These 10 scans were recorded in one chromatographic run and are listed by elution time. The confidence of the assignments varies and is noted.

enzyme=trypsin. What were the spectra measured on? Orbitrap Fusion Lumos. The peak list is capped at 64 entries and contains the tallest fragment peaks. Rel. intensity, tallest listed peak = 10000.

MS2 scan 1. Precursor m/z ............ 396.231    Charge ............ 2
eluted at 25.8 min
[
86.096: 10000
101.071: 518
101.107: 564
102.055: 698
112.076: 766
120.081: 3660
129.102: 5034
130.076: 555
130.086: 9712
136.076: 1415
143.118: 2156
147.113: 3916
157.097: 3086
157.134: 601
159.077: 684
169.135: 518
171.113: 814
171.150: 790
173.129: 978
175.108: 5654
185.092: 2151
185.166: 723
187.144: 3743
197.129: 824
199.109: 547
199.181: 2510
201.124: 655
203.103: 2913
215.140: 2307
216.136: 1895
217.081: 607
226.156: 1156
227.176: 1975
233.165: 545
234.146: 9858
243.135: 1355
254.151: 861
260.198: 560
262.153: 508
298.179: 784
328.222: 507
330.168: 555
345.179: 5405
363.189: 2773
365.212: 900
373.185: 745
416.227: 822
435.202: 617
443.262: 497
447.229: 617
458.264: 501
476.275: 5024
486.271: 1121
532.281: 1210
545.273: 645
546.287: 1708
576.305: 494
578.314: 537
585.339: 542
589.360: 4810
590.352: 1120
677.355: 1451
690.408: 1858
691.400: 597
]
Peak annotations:
mz,ion
147.11,y(1)
234.15,y(2)
363.19,y(3)
476.28,y(4)
589.36,y(5)
690.41,y(6)
203.10,b(2)
129.10,y(1)-H2O
130.09,y(1)-NH3
216.14,y(2)-H2O
345.18,y(3)-H2O
458.26,y(4)-H2O
185.09,b(2)-H2O
298.18,b(3)-H2O
175.11,a(2)
187.14,internal TL-CO
197.13,internal TL-H2O
199.18,internal LI-CO
215.14,internal TL
217.08,internal ES
227.18,internal LI
243.14,internal IE
330.17,internal IES
86.10,immonium L/I
101.11,immonium K
102.06,immonium E
ID: TTLIESK (98%)
PTMs: none
Formula: C34H62N8O13

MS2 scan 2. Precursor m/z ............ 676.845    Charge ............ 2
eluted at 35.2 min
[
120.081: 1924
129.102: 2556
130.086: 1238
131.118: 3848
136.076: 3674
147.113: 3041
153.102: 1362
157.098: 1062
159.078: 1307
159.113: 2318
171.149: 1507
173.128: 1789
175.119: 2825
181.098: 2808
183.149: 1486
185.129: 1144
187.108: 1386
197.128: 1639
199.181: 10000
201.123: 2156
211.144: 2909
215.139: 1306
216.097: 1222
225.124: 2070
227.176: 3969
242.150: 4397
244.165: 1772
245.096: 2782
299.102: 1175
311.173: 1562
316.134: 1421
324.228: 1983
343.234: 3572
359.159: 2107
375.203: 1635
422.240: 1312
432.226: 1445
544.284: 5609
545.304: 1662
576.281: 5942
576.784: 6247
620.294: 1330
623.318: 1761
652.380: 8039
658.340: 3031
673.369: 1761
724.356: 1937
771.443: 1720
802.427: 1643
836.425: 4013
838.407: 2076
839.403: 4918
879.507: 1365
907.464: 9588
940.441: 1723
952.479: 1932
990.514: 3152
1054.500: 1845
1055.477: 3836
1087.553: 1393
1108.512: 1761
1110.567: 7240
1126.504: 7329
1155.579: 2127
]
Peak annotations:
mz,ion
147.11,y(1)
422.24,y(3)
623.32,y(5)
724.36,y(6)
839.40,y(7)
940.44,y(8)
1055.48,y(9)
1126.50,y(10)
620.29,y(11)++
227.18,b(2)
129.10,y(1)-H2O
130.09,y(1)-NH3
199.18,a(2)
120.08,immonium F
ID: LLADTDTSNFQK (98%)
PTMs: none
Formula: C58H93N15O22

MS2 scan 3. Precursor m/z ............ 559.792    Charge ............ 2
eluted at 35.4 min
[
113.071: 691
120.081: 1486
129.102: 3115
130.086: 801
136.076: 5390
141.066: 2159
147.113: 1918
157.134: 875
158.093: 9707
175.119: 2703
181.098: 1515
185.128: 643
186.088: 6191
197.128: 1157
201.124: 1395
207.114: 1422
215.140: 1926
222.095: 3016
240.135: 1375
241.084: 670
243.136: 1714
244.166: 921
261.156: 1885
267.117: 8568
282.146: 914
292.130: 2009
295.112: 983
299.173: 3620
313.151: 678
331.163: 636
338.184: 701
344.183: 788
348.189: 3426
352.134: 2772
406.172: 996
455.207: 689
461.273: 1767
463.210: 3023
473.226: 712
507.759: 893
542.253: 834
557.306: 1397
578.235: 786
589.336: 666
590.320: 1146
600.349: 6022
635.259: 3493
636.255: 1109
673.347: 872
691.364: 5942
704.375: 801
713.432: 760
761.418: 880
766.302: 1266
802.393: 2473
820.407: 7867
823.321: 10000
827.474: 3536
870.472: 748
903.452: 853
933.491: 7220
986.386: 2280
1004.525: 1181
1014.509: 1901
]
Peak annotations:
mz,ion
147.11,y(1)
261.16,y(2)
348.19,y(3)
461.27,y(4)
590.32,y(5)
691.36,y(6)
820.41,y(7)
933.49,y(8)
1004.53,y(9)
186.09,b(2)
299.17,b(3)
129.10,y(1)-H2O
130.09,y(1)-NH3
331.16,y(3)-NH3
673.35,y(6)-H2O
802.39,y(7)-H2O
282.15,b(3)-NH3
158.09,a(2)
344.18,internal LET
473.23,internal LETE
ID: NALETELSNK (99%)
PTMs: none
Formula: C46H79N13O19

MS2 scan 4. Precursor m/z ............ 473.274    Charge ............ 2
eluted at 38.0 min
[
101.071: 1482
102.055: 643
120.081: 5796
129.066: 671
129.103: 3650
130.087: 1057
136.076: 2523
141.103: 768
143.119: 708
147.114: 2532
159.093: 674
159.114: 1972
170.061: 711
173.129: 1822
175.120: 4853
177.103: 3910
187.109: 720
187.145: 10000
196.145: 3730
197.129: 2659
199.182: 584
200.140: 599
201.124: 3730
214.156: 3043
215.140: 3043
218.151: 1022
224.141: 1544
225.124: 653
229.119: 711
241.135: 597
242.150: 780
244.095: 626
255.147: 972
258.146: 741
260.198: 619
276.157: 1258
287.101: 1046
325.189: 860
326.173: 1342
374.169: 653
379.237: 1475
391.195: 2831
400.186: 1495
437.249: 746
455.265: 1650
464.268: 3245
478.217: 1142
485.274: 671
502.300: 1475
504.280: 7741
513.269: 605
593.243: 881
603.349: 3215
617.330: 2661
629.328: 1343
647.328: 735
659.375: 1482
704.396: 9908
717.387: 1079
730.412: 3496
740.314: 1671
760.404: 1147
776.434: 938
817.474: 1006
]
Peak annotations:
mz,ion
175.12,y(1)
391.20,y(3)
504.28,y(4)
603.35,y(5)
704.40,y(6)
817.47,y(7)
242.15,b(2)
374.17,y(3)-NH3
224.14,b(2)-H2O
225.12,b(2)-NH3
325.19,b(3)-H2O
326.17,b(3)-NH3
101.07,a(1)
214.16,a(2)
464.27,parent-H2O++
ID: QLTVLTDR (99%)
PTMs: none
Formula: C40H72N12O14

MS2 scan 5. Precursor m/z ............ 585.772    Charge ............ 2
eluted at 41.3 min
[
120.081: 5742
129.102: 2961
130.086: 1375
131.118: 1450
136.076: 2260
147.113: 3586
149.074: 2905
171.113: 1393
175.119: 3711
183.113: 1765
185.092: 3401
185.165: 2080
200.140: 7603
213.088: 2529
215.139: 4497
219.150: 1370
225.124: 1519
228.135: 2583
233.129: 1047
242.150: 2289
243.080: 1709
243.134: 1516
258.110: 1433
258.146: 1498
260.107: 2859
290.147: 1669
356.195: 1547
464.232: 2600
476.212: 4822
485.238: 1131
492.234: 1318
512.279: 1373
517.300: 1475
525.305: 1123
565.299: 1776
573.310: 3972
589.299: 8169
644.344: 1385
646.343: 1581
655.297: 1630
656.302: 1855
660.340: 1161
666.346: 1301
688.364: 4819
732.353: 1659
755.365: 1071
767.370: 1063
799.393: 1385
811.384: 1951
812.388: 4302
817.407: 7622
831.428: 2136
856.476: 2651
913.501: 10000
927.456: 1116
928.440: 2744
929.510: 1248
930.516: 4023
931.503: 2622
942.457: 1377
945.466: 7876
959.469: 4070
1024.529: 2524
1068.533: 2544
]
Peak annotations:
mz,ion
147.11,y(1)
492.23,y(4)
655.30,y(5)
811.38,y(7)
213.09,b(2)
129.10,y(1)-H2O
130.09,y(1)-NH3
258.15,y(2)-H2O
185.09,a(2)
120.08,immonium F
136.08,immonium Y
ID: DPFGVYSEEK (90%)
PTMs: none
Formula: C53H75N11O19

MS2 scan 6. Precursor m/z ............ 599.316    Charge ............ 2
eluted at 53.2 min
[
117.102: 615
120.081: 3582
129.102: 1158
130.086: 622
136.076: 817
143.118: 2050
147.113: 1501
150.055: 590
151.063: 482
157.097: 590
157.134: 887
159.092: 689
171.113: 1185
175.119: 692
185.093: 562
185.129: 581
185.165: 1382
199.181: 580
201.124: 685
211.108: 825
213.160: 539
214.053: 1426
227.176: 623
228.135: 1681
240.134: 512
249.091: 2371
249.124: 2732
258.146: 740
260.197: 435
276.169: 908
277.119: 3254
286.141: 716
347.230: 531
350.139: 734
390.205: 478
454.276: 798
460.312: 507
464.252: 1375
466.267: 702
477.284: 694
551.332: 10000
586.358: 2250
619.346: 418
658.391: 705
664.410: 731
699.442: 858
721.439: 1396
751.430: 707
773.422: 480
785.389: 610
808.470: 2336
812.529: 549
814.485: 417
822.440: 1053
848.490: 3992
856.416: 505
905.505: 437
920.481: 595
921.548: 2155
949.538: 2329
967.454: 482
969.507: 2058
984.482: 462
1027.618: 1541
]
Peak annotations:
mz,ion
147.11,y(1)
260.20,y(2)
347.23,y(3)
460.31,y(4)
664.41,y(6)
751.43,y(7)
848.49,y(8)
949.54,y(9)
249.09,b(2)
350.14,b(3)
129.10,y(1)-H2O
130.09,y(1)-NH3
466.27,y(9)-H2O++
185.09,b(2)-CH4SO
286.14,b(3)-CH4SO
120.08,immonium F
ID: TM[+15.9949]TPSGFLSLK (99%)
PTMs: oxidation on M2
Formula: C53H88N12O17S

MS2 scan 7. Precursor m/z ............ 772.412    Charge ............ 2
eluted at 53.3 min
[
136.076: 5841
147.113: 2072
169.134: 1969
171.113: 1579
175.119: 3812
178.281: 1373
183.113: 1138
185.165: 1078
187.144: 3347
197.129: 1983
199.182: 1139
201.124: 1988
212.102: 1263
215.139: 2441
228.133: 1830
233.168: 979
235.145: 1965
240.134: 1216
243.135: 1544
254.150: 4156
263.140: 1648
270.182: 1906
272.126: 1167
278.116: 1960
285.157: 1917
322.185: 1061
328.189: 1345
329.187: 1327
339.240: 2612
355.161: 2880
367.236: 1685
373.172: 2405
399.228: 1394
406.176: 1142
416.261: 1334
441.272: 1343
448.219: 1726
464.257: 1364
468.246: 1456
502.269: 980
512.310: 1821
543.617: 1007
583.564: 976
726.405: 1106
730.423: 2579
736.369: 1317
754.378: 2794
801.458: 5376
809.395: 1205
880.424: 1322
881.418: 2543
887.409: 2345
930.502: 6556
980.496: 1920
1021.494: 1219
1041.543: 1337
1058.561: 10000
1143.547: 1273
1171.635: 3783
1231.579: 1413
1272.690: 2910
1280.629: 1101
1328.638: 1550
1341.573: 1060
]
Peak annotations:
mz,ion
175.12,y(1)
416.26,y(3)
730.42,y(6)
801.46,y(7)
930.50,y(8)
1058.56,y(9)
1171.64,y(10)
1272.69,y(11)
272.13,b(3)
373.17,b(4)
1041.54,y(9)-NH3
355.16,b(4)-H2O
468.25,b(5)-H2O
ID: DGVTLQEANSILQR (99%)
PTMs: none
Formula: C64H110N20O24

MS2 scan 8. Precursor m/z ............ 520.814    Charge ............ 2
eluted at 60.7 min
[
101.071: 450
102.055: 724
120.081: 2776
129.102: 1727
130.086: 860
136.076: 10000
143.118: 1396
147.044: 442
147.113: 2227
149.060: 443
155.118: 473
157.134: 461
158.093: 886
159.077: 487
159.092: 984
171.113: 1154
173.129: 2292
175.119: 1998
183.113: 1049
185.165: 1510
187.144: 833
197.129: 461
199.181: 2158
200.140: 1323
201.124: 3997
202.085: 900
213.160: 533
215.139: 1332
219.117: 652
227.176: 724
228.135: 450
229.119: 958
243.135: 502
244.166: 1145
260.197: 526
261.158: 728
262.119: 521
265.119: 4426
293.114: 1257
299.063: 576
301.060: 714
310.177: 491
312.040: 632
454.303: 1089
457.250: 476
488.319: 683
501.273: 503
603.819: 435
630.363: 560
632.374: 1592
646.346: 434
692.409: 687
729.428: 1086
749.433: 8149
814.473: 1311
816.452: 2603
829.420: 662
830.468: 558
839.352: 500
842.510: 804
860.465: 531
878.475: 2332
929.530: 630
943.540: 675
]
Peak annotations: none
ID: unassigned

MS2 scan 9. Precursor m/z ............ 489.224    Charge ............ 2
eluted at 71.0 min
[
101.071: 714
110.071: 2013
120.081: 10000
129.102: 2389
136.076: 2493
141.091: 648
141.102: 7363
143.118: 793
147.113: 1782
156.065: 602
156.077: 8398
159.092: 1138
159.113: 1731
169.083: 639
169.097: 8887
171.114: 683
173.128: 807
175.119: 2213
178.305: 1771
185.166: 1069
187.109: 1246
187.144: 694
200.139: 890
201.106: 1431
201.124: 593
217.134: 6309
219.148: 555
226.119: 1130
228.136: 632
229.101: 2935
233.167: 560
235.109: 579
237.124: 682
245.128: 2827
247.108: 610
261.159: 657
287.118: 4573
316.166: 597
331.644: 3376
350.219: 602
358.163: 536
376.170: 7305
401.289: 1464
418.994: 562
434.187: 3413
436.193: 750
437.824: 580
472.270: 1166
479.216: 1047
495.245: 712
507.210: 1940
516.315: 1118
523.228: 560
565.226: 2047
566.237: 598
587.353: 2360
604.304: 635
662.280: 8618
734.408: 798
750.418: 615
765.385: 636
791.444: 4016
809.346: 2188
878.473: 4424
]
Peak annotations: none
ID: no reliable match

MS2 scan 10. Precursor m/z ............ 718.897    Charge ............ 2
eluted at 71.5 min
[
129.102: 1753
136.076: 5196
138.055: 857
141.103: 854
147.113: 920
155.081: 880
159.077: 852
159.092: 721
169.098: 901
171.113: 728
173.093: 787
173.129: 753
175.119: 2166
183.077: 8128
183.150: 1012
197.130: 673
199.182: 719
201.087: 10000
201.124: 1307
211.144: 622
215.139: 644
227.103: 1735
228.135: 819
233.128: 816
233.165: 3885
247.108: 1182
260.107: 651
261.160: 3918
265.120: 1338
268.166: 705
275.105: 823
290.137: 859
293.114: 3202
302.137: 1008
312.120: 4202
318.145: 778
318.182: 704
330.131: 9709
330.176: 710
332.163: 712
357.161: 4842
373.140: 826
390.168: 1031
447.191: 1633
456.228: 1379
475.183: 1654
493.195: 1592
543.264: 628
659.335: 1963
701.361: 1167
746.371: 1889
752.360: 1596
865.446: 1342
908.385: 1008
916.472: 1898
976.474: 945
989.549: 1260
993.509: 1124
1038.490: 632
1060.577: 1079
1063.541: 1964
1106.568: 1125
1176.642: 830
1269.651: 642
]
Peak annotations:
mz,ion
147.11,y(1)
659.34,y(7)
330.18,y(7)++
746.37,y(8)
916.47,y(10)
1063.54,y(11)
1176.64,y(12)
261.16,b(2)
129.10,y(1)-H2O
201.12,y(2)-NH3
233.17,a(2)
ID: FLLFGISPAGSEAK (90%)
PTMs: none
Formula: C68H105N15O19